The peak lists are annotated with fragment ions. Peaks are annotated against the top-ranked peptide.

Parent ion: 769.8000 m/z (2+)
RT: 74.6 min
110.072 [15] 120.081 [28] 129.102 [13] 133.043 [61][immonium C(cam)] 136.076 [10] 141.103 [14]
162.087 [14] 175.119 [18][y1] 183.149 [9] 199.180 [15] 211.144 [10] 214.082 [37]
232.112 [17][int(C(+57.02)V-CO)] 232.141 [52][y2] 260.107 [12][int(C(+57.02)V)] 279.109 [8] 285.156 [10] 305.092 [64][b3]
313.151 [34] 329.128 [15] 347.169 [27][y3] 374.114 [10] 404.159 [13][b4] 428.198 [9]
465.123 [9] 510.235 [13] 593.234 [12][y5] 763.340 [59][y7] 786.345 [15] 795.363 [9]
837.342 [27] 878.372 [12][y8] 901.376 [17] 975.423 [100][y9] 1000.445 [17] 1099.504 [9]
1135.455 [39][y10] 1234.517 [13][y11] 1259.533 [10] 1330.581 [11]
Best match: SGC(+57.02)VC(+57.02)PDGLMDDGR, strong
PTMs: carbamidomethylation on C3 and carbamidomethylation on C5; Matched intensity: 56%; From protein: Mucin-2 (MUC2, Q02817); Protein's organism: Homo sapiens

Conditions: Species: Homo sapiens. Dissociation method: HCD.